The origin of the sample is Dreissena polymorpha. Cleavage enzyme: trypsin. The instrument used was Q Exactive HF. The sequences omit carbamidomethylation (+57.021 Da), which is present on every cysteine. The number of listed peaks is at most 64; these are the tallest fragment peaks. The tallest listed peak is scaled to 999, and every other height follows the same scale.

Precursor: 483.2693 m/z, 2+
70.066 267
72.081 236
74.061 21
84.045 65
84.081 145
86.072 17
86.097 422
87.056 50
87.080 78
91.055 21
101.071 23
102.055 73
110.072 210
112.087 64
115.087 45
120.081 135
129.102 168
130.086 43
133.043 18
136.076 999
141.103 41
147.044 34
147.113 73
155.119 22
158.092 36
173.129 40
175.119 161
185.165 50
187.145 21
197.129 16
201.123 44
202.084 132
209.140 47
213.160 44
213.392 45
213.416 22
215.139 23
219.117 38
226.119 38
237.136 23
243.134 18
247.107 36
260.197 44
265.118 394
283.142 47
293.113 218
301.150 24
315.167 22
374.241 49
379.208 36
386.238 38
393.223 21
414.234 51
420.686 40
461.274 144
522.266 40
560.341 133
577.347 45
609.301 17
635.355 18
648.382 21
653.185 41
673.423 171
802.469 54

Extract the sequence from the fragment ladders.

The neutral mass calculated from the precursor m/z 483.2693 and charge 2+ is 964.524 Da.

y ladder from the C-terminus, baseline water + proton = 19.018:
y1 147.113: +128.095 = K
y2 260.197: +113.084 = L/I
y3 374.241: +114.044 = N
y4 461.274: +87.033 = S
y5 560.341: +99.067 = V
y6 673.423: +113.082 = L/I
y7 802.469: +129.046 = E
Subtracting the last y ion from MH+: 163.06 = Y

Result: YEIVSNIK, 964.523 Da (calculated). Telling L from I takes more than these masses.

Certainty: 0.99
Marked peaks: 136.076 (imm(Y)), 86.097 (imm(L/I)), 265.118 (a2), 72.081 (imm(V)), 293.113 (b2), 673.423 (y6), 129.102 (y1-H2O), 84.081 (imm(K-NH3)), 461.274 (y4), 560.341 (y5), 202.084 (int. SN), 147.113 (y1), 102.055 (imm(E)), 84.045 (imm(E-H2O)), 802.469 (y7), 414.234 (int. IVSN), 87.056 (imm(N)), 185.165 (int. IV-CO), 374.241 (y3), 283.142 (int. VSN-H2O), 260.197 (y2), 213.160 (int. IV), 130.086 (y1-NH3), 301.150 (int. VSN), 215.139 (int. EI-CO), 315.167 (int. SNI), 393.223 (y7-NH3^2), 243.134 (int. EI)